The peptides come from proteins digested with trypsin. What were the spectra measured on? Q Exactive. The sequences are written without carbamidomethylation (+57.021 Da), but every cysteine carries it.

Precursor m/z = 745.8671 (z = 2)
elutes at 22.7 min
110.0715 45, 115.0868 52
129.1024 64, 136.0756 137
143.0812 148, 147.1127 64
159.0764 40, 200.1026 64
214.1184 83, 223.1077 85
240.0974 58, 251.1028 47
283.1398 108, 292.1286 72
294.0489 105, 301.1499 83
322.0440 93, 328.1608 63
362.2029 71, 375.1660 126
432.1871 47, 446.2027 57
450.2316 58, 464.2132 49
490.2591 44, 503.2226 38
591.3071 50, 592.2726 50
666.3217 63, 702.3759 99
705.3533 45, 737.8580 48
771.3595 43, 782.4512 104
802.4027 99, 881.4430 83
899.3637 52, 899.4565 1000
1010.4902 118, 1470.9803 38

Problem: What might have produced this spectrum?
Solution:
1. AAASYQPPNTGAGASK	0.99

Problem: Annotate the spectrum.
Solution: a(2)+ at 115.0868, y(1)-H2O+ at 129.1024, imm. Y at 136.0756, b(2)+ at 143.0812, y(1)+ at 147.1127, int AS at 159.0764, int AGA at 200.1026, b(3)+ at 214.1184, int SY-CO at 223.1077, int SY at 251.1028, b(4)-H2O+ at 283.1398, int YQ at 292.1286, b(4)+ at 301.1499, y(4)+ at 362.2029, b(5)-H2O+ at 446.2027, y(10)++ at 450.2316, b(5)+ at 464.2132, y(6)+ at 490.2591, y(7)+ at 591.3071, b(6)+ at 592.2726, y(8)+ at 705.3533, y(9)+ at 802.4027, y(10)-H2O+ at 881.4430, y(10)+ at 899.4565, y(11)-NH3+ at 1010.4902

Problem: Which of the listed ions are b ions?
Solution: b2, b3, b4, b5 and b6.

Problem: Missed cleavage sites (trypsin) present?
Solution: None.